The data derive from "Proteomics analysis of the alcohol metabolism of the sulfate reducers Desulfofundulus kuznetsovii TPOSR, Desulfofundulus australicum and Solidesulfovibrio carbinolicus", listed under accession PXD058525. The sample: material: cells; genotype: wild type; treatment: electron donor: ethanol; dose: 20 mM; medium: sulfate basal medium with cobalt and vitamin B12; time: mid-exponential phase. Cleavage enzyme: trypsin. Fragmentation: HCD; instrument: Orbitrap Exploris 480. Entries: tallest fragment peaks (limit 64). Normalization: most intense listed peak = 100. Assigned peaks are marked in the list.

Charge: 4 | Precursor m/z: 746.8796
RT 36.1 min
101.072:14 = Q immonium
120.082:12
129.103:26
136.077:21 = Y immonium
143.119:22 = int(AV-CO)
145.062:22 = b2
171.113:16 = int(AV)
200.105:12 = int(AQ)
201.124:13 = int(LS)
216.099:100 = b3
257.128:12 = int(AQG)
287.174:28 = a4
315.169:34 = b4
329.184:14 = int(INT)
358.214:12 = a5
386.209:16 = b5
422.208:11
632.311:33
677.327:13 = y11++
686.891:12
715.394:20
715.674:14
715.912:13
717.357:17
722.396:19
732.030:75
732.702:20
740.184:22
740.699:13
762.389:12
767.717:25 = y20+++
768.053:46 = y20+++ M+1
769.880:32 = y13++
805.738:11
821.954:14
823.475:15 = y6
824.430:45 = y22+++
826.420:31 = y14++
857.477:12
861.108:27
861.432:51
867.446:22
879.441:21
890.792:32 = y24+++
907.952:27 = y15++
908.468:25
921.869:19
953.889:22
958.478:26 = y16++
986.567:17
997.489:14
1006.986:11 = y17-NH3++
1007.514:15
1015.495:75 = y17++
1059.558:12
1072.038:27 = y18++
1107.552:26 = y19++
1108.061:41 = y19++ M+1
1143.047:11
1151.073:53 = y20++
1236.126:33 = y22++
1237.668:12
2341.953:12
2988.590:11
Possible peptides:
1. SGAVAQGLSAINTYLGKNDADDYVRMVR - confident
Modifications: none
Formula: C127H206N38O43S
Intensity explained: 58%
Bond coverage: 15 of 27
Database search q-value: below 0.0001
Neutral mass: 2983.489 Da
Order not shown by the fragments: S1-G2, G7-L8, G16-K17, N18-D22, Y23-R28